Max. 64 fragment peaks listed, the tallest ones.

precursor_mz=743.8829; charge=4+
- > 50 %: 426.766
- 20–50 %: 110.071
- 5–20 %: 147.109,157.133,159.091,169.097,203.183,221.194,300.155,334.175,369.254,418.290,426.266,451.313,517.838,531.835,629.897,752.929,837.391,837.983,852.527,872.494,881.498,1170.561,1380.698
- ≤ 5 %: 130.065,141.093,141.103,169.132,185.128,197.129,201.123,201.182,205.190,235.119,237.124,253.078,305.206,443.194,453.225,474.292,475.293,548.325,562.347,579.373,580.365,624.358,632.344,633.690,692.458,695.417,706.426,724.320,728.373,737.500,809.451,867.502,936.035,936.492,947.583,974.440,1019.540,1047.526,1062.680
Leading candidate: [iTRAQ8plex]-SGDC[Carbamidomethyl]IVSGWGALTEGGSSPSALQK[iTRAQ8plex]
Confidence: highly likely, 90%
Lower-ranked matches: nothing close
Modifications: an iTRAQ 8-plex tag on the N-terminus, carbamidomethylation on C4 and an iTRAQ 8-plex tag on K24
Molecular formula: C113[13C]14H206N34[15N]2O43S
Calculated mass: 2971.5171 Da
Explained intensity: 8%
Bond coverage: 5 of 23
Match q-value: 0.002
Neutral mass: 2971.502 Da
Specificity: one end was not made by the enzyme
Order taken from the database: S1-C4, I5-S18, P19-A21
Marked peaks: y1 (451.313), imm W (159.091), y2 (579.373), y6 (947.583), y2-NH3 (562.347), y6 2+ (474.292), y3 (692.458), b4 (724.320)

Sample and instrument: Sample: Penaeus vannamei. The sample: material: hepatopancreas; treatment: white spot syndrome virus infection; time: 12 h post infection. enzyme=trypsin. Instrument used: Q Exactive HF.